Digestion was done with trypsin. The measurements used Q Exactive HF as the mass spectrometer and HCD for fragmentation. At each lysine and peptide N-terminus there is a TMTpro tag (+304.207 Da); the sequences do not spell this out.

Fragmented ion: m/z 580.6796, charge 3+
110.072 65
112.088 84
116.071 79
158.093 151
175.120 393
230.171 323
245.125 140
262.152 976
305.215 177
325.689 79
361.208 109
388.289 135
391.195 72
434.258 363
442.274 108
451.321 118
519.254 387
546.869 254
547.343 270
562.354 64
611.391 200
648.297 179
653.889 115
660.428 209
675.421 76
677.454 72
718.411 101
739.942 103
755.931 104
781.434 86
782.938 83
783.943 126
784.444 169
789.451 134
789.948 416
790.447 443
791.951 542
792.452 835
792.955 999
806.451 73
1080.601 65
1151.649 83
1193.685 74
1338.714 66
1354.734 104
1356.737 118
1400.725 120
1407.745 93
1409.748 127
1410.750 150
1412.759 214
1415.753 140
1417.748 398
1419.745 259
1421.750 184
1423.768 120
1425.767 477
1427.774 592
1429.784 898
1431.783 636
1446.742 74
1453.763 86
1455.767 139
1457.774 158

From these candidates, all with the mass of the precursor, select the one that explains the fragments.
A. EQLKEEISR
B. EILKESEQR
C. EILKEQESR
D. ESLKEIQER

Option C. Matched b and y ions: 5 for A, 11 for B, 15 for C and 3 for D.

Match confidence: 0.99
Assignments: 175.120 -> y1 | 262.152 -> y2 | 391.195 -> y3 | 519.254 -> y4 | 648.297 -> y5 | 1080.601 -> y6 | 1193.685 -> y7 | 653.889 -> y8^2+ | 434.258 -> b1 | 547.343 -> b2 | 660.428 -> b3 | 546.869 -> b4^2+ | 611.391 -> b5^2+ | 675.421 -> b6^2+ | 739.942 -> b7^2+ | 158.093 -> y1-17 | 245.125 -> y2-17 | 112.088 -> imm(R-17) | 305.215 -> whole tag